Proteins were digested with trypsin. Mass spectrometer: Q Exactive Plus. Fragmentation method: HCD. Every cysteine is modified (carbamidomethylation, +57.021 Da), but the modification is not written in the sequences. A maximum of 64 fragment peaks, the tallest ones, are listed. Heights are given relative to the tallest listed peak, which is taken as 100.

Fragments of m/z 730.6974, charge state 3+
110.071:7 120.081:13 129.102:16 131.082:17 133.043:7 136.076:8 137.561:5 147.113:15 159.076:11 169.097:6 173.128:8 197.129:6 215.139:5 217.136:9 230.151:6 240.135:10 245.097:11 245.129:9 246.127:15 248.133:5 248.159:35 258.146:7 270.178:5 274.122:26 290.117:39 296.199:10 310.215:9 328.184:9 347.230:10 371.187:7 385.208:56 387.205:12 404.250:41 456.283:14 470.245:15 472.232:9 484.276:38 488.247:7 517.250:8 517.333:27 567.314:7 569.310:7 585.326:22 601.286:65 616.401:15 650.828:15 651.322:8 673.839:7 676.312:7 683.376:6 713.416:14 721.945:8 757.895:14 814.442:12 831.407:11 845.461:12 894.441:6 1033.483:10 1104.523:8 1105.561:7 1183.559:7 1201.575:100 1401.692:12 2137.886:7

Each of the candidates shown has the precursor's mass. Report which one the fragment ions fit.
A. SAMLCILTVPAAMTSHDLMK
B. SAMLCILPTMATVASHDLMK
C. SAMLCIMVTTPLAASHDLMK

A
Count the b and y ions that match: 15 for A, 8 for B and 7 for C.

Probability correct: 0.99
Fragment ions: imm. H 110.071, y1-H2O 129.102, a2 131.082, imm. C(cam) 133.043, y1 147.113, b2 159.076, internal PAA 240.135, internal AAM 274.122, b3 290.117, internal LCI 387.205, y4-H2O 488.247, y9 2+ 517.250, y11 2+ 601.286, y12 2+ 650.828, b6 676.312, y14 2+ 757.895, y15 2+ 814.442, y7 831.407, y16 2+ 894.441, y9 1033.483, y10 1104.523, y11-H2O 1183.559, y11 1201.575, y13 1401.692